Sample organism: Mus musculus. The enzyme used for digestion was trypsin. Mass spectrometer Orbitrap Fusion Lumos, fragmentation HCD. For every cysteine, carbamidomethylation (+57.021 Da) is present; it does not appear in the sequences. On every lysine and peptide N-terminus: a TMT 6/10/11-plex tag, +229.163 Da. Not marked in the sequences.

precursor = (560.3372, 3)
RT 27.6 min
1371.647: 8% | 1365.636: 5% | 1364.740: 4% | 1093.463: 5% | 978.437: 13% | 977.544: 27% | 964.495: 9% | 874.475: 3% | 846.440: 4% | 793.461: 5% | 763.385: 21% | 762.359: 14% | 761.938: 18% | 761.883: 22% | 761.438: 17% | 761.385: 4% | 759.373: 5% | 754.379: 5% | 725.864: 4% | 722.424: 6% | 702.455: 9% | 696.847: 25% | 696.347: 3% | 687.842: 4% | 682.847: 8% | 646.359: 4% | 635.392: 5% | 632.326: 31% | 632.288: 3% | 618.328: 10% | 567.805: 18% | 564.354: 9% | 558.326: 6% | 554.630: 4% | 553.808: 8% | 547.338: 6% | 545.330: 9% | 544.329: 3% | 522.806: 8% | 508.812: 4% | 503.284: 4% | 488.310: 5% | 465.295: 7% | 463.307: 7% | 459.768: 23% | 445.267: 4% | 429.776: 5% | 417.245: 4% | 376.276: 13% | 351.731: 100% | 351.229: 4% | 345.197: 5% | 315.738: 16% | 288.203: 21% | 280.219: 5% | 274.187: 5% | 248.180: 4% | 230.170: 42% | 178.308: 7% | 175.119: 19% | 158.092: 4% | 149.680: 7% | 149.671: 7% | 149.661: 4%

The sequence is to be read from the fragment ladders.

Converting the precursor at m/z 560.3372 (3+) to neutral mass gives 1677.990 Da.

y series | from C-terminus | start H2O + H+ (19.018):
y1 376.276: +357.258 = K(+229.16)
y2 463.307: +87.031 = S
y3 564.354: +101.047 = T
y4 635.392: +71.038 = A
y5 722.424: +87.032 = S
y6 793.461: +71.037 = A
y8 977.544: +184.083 = a gap that may be P + S (this step gives no order)
Interval from the last y ion to the full peptide (MH+): 701.45 = a gap that may be D + K(+229.16), after taking off the terminal +229.16 (this step gives no order)

These singly charged ions give only part of the sequence: <gap 701.45><gap 184.083>ASATSK.

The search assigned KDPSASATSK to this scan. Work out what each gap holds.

701.45: [+229.1629]-K[+229.1629]D, 701.448 by calculation
184.083: PS, 184.085 by calculation
Total: 1677.987 Da calculated, 1677.990 Da from the precursor.

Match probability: 99%
Peak assignments:
| m/z | ion |
|---|---|
| 230.17 | intact tag |
| 351.73 | b2++ |
| 376.28 | y1 |
| 463.31 | y2 |
| 522.81 | b6++ |
| 558.33 | b7++ |
| 564.35 | y3 |
| 635.39 | y4 |
| 702.46 | b2 |
| 722.42 | y5 |
| 793.46 | y6 |
| 977.54 | y8 |